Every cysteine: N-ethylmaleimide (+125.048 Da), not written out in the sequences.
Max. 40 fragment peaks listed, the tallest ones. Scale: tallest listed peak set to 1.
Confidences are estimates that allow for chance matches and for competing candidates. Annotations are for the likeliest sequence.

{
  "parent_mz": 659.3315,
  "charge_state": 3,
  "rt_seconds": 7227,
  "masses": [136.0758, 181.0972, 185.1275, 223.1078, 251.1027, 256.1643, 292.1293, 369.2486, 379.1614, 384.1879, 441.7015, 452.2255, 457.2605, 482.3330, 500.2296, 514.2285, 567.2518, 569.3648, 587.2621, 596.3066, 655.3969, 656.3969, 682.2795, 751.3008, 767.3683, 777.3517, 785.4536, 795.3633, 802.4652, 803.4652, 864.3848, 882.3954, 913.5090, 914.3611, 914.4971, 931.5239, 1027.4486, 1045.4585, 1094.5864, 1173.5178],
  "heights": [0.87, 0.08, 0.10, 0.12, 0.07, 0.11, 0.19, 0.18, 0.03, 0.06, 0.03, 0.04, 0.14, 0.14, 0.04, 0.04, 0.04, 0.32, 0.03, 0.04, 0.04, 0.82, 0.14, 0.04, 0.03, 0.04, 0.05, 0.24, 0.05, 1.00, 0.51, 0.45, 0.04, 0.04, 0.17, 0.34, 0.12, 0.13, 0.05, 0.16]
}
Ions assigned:
mz,ion
185.1275,y1 +R(+10.01)
256.1643,y2 +A
369.2486,y3 +L
482.3330,y4 +L
569.3648,y5 +S
656.3969,y6 +S
803.4652,y7 +F
931.5239,y8 +Q
1094.5864,y9 +Y
452.2255,b5
567.2518,b6 +D
682.2795,b7 +D
795.3633,b8 +L
882.3954,b9 +S
441.7015,b9 2+
1045.4585,b10 +Y
1173.5178,b11 +Q
587.2621,b11 2+
785.4536,y7-H2O
913.5090,y8-H2O
914.4971,y8-NH3
457.2605,y8-H2O 2+
777.3517,b8-H2O
864.3848,b9-H2O
1027.4486,b10-H2O
514.2285,b10-H2O 2+
767.3683,a8
223.1078,internal SY-CO
251.1027,internal SY
292.1293,internal YQ
379.1614,internal SYQ
136.0758,imm(Y)
Peptide: GVSHADDLSYQFSSLLAR(+10.01)
Certainty: high
Could also be: none in contention
PTMs: a heavy SILAC label on R18; Calculated mass: 1974.9675 Da; Precursor mass error: +2.6 ppm; Intensity explained: 94%; Backbone bonds with an ion: 13 of 17; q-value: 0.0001; Taxon: Drosophila melanogaster; Observed mass: 1974.973 Da; Residues the ladder does not order: G1-A5

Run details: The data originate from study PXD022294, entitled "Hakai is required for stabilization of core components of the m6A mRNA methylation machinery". Species sampled: Drosophila melanogaster. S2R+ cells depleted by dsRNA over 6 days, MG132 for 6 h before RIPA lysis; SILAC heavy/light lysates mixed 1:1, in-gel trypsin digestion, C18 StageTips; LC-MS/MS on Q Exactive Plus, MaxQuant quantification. Conditions of this sample: strain: S2R+; material: cells; silac mix: Hakai knockdown (heavy) vs lacZ control knockdown (light), forward. Protein cleavage by trypsin. Acquisition details: instrument Q Exactive Plus, fragmentation HCD.